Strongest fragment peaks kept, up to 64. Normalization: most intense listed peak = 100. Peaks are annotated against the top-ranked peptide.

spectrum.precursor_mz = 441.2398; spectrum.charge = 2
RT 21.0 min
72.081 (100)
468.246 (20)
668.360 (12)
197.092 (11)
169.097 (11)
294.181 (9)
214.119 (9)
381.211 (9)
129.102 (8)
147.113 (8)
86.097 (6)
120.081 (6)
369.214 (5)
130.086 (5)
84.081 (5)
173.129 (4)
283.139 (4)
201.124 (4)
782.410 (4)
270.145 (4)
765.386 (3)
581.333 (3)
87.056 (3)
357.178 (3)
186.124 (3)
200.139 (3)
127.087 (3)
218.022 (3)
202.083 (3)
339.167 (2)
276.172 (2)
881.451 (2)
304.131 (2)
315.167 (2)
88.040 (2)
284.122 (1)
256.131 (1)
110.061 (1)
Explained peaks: 147.11 (y1), 294.18 (y2), 381.21 (y3), 468.25 (y4), 581.33 (y5), 668.36 (y6), 782.41 (y7), 214.12 (b2), 129.10 (y1-18), 130.09 (y1-17), 276.17 (y2-18), 765.39 (y7-17), 197.09 (b2-17), 283.14 (b3-18), 284.12 (b3-17), 186.12 (a2), 173.13 (internal SL-28), 201.12 (internal SL), 202.08 (internal NS), 315.17 (internal NSL), 72.08 (V immonium), 84.08 (K-17 immonium), 86.10 (L/I immonium), 87.06 (N immonium), 120.08 (F immonium)
First choice: VNSLSSFK (0.99)
Chemical formula: C39H64N10O13
Calculated mass: 880.4654 Da
Intensity explained: 86%
Source protein: Collagen alpha-2(VI) chain (Col6a2, Q02788)
Precursor neutral mass: 880.465 Da

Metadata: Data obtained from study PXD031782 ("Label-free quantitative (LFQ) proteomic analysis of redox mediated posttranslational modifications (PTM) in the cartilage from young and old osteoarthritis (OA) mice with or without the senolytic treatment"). The sample originates from Mus musculus. Sample conditions: strain: C57BL/6; material: knee joint cartilage; health: osteoarthritis (anterior cruciate ligament transection). The peptides come from proteins digested with trypsin. What were the spectra measured on? Q Exactive HF.